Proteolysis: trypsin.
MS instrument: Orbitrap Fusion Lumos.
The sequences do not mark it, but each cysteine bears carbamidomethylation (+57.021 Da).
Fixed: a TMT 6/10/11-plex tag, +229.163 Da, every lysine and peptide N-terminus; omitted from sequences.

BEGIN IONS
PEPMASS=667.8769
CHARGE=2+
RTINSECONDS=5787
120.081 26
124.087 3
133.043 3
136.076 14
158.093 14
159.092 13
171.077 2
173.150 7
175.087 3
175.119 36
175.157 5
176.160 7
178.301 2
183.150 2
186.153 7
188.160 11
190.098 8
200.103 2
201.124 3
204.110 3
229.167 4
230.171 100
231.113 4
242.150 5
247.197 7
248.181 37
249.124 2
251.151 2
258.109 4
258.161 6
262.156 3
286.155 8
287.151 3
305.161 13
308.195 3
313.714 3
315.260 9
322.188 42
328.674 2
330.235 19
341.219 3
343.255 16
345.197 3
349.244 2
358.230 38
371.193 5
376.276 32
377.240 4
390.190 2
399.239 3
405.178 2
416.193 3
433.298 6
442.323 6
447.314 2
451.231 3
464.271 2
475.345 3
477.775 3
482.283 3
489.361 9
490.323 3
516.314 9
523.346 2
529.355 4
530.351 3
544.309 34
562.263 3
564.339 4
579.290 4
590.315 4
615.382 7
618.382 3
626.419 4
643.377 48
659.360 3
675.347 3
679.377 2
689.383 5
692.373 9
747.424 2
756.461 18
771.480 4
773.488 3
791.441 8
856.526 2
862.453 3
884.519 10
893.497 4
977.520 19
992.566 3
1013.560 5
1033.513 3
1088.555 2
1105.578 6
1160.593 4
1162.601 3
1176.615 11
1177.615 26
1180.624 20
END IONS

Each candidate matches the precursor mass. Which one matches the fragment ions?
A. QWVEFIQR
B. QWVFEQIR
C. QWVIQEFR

C = QWVIQEFR.

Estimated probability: 99%
Ion assignments: y1+ 175.119; y2+ 322.188; y3+ 451.231; y4+ 579.290; y5+ 692.373; y6+ 791.441; y7+ 977.520; b1+ 358.230; b2+ 544.309; b3+ 643.377; b4+ 756.461; b5+ 884.519; b6+ 1013.560; y1-NH3+ 158.093; y2-NH3+ 305.161; y4-NH3+ 562.263; y5-NH3+ 675.347; a1+ 330.235; a2+ 516.314; a3+ 615.382; a5+ 856.526; p-NH3++ 659.360; internal-IQ 242.150; internal-QE 258.109; internal-WV-CO 258.161; internal-WV 286.155; internal-VIQ 341.219; internal-IQE 371.193; internal-WVI 399.239; internal-QEF 405.178; imm(F) 120.081; imm(W) 159.092; intact tag 230.171
Apparently also in the isolation window: LFQEDNGM(ox)PVHLK, 3+, precursor 668.03. Ions: y1+ 376.276; y2+ 489.361; b2+ 490.323; b3+ 618.382; y3+ 626.419; b4+ 747.424; b5+ 862.453; b7+ 1033.513